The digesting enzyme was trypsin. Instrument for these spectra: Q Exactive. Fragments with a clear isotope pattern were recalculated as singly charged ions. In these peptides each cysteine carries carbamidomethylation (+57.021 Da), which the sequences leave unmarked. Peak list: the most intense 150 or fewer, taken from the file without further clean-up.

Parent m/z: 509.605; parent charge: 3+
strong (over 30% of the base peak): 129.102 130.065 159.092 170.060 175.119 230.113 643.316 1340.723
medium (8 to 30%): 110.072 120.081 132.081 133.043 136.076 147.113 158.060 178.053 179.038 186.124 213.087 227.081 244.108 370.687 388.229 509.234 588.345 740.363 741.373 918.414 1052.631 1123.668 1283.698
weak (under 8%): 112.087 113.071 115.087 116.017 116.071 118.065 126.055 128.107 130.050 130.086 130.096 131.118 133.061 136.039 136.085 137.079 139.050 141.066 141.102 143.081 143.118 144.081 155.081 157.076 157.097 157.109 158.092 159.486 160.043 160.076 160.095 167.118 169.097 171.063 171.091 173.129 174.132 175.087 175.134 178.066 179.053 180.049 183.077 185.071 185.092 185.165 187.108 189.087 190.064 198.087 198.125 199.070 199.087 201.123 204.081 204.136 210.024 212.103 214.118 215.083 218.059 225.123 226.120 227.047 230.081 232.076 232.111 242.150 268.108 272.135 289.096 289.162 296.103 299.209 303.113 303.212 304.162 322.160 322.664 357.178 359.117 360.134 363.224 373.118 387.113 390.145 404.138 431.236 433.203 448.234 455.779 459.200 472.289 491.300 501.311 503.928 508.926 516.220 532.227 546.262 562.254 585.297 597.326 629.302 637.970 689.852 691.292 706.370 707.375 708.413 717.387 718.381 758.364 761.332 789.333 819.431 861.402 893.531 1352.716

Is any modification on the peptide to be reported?
Negative.

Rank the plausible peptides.
WGCAAAGKPRPTVR
ID confidence: high
Competing matches: n/a

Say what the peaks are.
112.087 imm R-NH3, 133.043 imm C(cam), 157.109 y1-H2O, 158.092 y1-NH3, 159.092 imm W, 175.119 y1, 214.118 internal AAA, 244.108 b2, 289.096 internal GCA, 303.113 internal CAA, 360.134 internal GCAA, 363.224 y6 2+, 404.138 b3, 455.779 y8 2+, 472.289 y4, 491.300 y9 2+, 503.928 prec-NH3 3+, 708.413 y6-NH3, 893.531 y8-NH3, 1052.631 y10, 1123.668 y11, 1283.698 y12, 1340.723 y13

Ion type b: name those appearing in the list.
b2 and b3.